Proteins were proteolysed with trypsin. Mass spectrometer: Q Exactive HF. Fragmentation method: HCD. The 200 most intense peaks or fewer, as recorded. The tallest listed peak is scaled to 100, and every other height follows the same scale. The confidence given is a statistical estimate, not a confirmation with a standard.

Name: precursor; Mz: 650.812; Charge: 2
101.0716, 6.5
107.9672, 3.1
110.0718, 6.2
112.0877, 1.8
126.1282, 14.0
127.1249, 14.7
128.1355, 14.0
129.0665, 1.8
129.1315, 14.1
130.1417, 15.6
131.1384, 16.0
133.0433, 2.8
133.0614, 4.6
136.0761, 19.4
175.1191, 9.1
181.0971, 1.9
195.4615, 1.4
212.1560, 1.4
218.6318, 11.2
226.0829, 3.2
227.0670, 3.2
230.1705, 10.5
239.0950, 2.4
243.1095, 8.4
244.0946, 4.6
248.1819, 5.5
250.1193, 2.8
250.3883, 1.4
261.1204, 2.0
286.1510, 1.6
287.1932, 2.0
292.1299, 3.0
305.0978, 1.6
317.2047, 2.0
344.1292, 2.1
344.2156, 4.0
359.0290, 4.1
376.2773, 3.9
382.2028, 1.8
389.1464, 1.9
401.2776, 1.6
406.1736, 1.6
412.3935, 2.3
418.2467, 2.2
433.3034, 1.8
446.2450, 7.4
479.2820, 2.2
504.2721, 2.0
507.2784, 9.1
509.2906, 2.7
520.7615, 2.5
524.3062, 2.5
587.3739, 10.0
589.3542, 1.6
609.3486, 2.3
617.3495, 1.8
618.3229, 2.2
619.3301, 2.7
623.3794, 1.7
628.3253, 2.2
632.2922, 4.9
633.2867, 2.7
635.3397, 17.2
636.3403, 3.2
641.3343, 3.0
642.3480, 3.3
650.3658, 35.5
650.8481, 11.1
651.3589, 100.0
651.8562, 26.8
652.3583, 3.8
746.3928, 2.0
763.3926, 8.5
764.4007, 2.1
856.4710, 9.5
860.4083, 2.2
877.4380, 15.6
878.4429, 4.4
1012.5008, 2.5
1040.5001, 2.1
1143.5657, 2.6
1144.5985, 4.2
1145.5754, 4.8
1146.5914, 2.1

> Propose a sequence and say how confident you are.
[TMT6plex]-NYQQNYQN (confidence 99%)

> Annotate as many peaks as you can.
136.0761 (imm Y), 635.3397 (b3), 131.1384 (reporter), 130.1417 (reporter), 877.4380 (b5), 127.1249 (reporter), 129.1315 (reporter), 128.1355 (reporter), 126.1282 (reporter), 230.1705 (intact tag), 507.2784 (b2), 763.3926 (b4), 243.1095 (y2-H2O), 101.0716 (imm Q), 133.0614 (y1), 244.0946 (y2-NH3), 878.4429 (b5 iso1), 344.2156 (b1), 636.3403 (b3 iso1), 860.4083 (b5-NH3), 479.2820 (a2), 1040.5001 (b6), 764.4007 (b4 iso1), 261.1204 (y2), 406.1736 (y3-H2O)

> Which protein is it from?
Y-box-binding protein 1 (Ybx1, P62961), residues 155 to 162; the same sequence is also encoded elsewhere (other genes: 4).

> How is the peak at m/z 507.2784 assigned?
The signal at m/z 507.2784 is annotated b2: the first 2 residues (NY), charge 1+.

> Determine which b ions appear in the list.
b1, b2, b3, b4, b5 and b6.